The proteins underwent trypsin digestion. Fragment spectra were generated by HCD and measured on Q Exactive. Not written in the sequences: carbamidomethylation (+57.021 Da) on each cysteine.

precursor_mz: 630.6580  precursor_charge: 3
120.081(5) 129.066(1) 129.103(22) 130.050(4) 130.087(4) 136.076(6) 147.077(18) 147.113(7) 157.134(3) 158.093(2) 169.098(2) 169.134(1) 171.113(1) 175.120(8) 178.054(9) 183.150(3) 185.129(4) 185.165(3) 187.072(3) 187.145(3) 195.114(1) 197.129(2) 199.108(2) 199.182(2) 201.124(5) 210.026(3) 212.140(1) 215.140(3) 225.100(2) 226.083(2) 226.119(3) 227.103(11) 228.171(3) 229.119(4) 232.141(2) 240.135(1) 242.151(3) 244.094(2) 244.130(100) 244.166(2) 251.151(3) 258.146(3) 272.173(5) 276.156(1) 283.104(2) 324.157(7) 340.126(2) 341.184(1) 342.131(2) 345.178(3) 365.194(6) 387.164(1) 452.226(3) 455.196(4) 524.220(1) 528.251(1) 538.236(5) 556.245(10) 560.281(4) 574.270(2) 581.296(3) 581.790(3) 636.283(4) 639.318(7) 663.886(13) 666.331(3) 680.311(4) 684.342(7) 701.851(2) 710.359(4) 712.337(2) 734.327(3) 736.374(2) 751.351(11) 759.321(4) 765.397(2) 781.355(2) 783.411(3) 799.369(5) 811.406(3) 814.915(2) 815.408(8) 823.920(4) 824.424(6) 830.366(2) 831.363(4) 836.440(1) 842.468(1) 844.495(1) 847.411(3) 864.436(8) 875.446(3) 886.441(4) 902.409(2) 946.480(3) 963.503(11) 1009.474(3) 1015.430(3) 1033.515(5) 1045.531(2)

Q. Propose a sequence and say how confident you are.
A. INHSNNAIVKPPEMTPQ, probability 0.99

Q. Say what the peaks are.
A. y1-H2O = 129.066 | y1-NH3 = 130.050 | y1 = 147.077 | int. AI-CO = 157.134 | int. TP-CO = 171.113 | int. AI = 185.129 | int. PP = 195.114 | int. TP = 199.108 | int. HS = 225.100 | y2-H2O = 226.119 | y2-NH3 = 227.103 | int. VK = 228.171 | y2 = 244.130 | int. PPE = 324.157 | y3 = 345.178 | b3 = 365.194 | int. SNNA = 387.164 | b4 = 452.226 | int. PPEM = 455.196 | int. PPEMT = 556.245 | b6 = 680.311 | b7-NH3 = 734.327 | b7 = 751.351 | y7-H2O = 781.355 | y7 = 799.369 | b15-H2O^2 = 814.915 | b15-NH3^2 = 815.408 | b15^2 = 823.920 | b15^2 iso1 = 824.424 | a8 = 836.440 | b8-NH3 = 847.411 | b8 = 864.436 | b9-NH3 = 946.480 | b9 = 963.503